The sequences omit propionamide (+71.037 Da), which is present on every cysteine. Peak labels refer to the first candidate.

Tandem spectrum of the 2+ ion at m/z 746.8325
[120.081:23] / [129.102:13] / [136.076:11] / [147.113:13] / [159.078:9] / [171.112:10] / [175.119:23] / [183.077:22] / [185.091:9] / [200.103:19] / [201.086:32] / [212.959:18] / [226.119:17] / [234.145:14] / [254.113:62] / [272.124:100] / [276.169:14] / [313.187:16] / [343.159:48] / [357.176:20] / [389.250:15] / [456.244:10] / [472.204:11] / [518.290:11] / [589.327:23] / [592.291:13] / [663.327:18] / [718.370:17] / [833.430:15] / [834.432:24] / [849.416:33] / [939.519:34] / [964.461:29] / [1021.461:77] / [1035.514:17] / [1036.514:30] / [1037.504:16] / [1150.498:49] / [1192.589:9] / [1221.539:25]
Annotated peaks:
159.078,internal SA
175.119,y1
183.077,b2-H2O
201.086,b2
254.113,b3-H2O
272.124,b3
276.169,y2
343.159,b4
389.250,y3
472.204,b5
518.290,y4
589.327,y5
718.370,y6
849.416,y7
1021.461,y9
1150.498,y10
1221.539,y11
Putative peptide: (ac)-ASAAEGDMEAELTR (confidence 0.99)
PTMs: acetylation on the N-terminus
Formula: C59H97N17O26S
Mass error: -0.5 ppm
Explained intensity: 59%
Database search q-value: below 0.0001
Order taken from the database: A1-S2, G6-D7
Probably co-isolated: ADIGVAMGIAGSDVSK, charge 2, m/z 745.88; its peaks: y1 147.113, y2 234.145, b4 357.176, b5 456.244, y6 592.291, y7 663.327, y9 833.430, y11 1035.514

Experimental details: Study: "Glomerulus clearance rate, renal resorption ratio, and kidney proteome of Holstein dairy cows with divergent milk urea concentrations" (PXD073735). The sample under study is from Bos taurus. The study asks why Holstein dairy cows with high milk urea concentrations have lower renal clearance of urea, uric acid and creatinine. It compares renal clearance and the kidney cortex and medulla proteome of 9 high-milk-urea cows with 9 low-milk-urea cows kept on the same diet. The sample: strain: German Holstein; material: kidney cortex and medulla; medium: total mixed ration, 15% crude protein. Protease: trypsin. Instrument of acquisition: Q Exactive HF.